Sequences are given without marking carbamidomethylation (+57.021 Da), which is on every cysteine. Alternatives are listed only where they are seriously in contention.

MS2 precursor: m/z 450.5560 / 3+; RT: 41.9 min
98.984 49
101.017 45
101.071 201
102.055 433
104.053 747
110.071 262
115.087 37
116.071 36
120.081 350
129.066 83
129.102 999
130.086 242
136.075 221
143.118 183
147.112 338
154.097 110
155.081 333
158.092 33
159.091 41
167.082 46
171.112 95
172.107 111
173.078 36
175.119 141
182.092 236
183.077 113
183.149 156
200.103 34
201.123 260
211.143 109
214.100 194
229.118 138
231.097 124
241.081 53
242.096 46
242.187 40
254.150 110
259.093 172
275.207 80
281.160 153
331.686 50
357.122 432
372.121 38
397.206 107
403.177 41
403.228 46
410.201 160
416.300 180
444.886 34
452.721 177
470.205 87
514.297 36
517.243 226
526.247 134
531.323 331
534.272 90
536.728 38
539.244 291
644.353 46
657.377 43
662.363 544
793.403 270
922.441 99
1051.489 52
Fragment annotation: y1 147.112 | y3 416.300 | y4 531.323 | y5 662.363 | y5(2+) 331.686 | y6 793.403 | y6(2+) 397.206 | y7 922.441 | y8 1051.489 | y8(2+) 526.247 | b2 200.103 | y1-H2O 129.102 | y1-NH3 130.086 | y2-H2O 242.187 | y4-NH3 514.297 | y5-H2O 644.353 | y7-H2O(2+) 452.721 | y8-H2O(2+) 517.243 | b2-H2O 182.092 | b2-NH3 183.077 | b3-H2O 281.160 | b4-H2O 410.201 | b5-H2O 539.244 | b9-H2O(2+) 536.728 | a1 101.071 | a2 172.107 | AV-CO internal 143.118 | AV internal 171.112 | VE-CO internal 201.123 | VE internal 229.118 | EE-CO internal 231.097 | EE-H2O internal 241.081 | EE internal 259.093 | MDR internal 403.177 | immonium E 102.055 | immonium M 104.053
Peptide candidates:
#1 QAVEEMMDRIK | 99%
PTMs: none | Monoisotopic mass: 1348.6479 Da | Intensity explained: 69% | Bond coverage: 8 of 10 | Neutral mass: 1348.646 Da | Residues the ladder does not order: Q1-A2, R9-I10

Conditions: The sample was prepared from Homo sapiens. Sample conditions: clinical group: rheumatoid arthritis; material: CD14+ monocytes; method: LC-MS/MS Q Exactive. Protease used: trypsin. The fragments were produced by HCD.